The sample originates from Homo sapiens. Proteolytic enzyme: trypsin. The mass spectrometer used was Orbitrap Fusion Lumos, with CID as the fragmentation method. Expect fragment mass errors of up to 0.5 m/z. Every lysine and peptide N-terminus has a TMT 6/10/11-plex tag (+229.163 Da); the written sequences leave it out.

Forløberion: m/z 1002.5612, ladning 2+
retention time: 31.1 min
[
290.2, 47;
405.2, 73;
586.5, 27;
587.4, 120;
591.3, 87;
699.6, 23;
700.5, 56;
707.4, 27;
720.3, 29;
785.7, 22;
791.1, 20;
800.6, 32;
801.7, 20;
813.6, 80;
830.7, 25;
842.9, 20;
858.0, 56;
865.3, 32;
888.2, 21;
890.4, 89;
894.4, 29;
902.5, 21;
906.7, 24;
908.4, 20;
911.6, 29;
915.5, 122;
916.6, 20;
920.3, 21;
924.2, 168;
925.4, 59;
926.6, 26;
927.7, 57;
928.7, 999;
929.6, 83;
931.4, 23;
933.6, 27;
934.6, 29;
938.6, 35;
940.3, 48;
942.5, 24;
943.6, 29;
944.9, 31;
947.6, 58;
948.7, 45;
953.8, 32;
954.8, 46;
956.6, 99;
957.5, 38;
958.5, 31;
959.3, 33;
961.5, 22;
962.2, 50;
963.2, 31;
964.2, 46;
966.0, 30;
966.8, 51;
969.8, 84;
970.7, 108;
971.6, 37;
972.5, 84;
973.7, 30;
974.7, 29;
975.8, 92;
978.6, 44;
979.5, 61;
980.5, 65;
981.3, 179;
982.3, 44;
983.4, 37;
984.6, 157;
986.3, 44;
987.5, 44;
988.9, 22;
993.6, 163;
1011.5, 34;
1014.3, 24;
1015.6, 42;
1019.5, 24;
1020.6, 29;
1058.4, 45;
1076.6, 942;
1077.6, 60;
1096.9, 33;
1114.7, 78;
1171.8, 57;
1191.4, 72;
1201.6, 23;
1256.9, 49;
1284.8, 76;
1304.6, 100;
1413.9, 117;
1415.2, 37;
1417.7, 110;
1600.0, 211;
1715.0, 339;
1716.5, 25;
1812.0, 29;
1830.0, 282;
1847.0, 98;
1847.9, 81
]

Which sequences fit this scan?
KILDSVGIEADDDR
Match confidence: 99%

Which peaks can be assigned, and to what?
{"y2": 290.2, "y3": 405.2, "y5": 591.3, "y6": 720.3, "y8": 890.4, "y10": 1076.6, "y12": 1304.6, "y13": 1417.7, "b1": 587.4, "b2": 700.5, "b3": 813.6, "b4": 928.7, "b5": 1015.6, "b6": 1114.7, "b7": 1171.8, "b8": 1284.8, "b9": 1413.9, "b11": 1600.0, "b12": 1715.0, "b13": 1830.0, "b13++": 915.5, "y9-NH3": 972.5, "y10-H2O": 1058.4, "b4-NH3": 911.6, "b13-H2O": 1812.0, "a3": 785.7, "a8": 1256.9, "p-H2O++": 993.6, "b4 iso1": 929.6, "y9-NH3 iso1": 973.7, "y10 iso1": 1077.6}

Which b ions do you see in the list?
b1, b2, b3, b4, b5, b6, b7, b8, b9, b11, b12 and b13.

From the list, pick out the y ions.
y2, y3, y5, y6, y8, y10, y12 and y13.